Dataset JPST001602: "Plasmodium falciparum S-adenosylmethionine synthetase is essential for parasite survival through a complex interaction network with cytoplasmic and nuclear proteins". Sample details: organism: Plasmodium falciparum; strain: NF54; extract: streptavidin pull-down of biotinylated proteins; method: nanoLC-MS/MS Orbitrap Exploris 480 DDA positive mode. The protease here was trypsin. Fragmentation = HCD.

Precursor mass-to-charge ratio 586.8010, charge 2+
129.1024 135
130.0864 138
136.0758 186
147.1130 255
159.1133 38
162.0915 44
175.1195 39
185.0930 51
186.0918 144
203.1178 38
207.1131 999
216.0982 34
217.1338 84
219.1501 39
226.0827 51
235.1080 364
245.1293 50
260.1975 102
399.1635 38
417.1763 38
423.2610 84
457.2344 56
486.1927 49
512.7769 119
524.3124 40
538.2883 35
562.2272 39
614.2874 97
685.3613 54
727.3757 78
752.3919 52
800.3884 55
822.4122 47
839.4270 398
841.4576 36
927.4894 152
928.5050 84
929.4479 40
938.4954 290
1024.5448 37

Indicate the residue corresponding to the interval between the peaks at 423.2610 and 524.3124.
Gap 101.0514: threonine (T), residue mass 101.0477.

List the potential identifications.
SFVSNNTYLK
Probability correct: 0.99

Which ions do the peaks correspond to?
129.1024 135 y1-H2O+
130.0864 138 y1-NH3+
136.0758 186 imm Y
147.1130 255 y1+
159.1133 38 unassigned
162.0915 44 unassigned
175.1195 39 unassigned
185.0930 51 unassigned
186.0918 144 unassigned
203.1178 38 unassigned
207.1131 999 a2+
216.0982 34 internal NT
217.1338 84 unassigned
219.1501 39 unassigned
226.0827 51 unassigned
235.1080 364 b2+
245.1293 50 unassigned
260.1975 102 y2+
399.1635 38 unassigned
417.1763 38 internal SNNT
423.2610 84 y3+
457.2344 56 unassigned
486.1927 49 unassigned
512.7769 119 unassigned
524.3124 40 y4+
538.2883 35 unassigned
562.2272 39 unassigned
614.2874 97 unassigned
685.3613 54 unassigned
727.3757 78 unassigned
752.3919 52 y6+
800.3884 55 unassigned
822.4122 47 unassigned
839.4270 398 y7+
841.4576 36 unassigned
927.4894 152 unassigned
928.5050 84 unassigned
929.4479 40 unassigned
938.4954 290 y8+
1024.5448 37 unassigned

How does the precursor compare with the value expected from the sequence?
The calculated m/z is 586.8009, so the error is +0.1 ppm.

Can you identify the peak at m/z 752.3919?
m/z 752.3919 is y6+: the last 6 residues (NNTYLK), charge 1+.

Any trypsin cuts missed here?
Zero.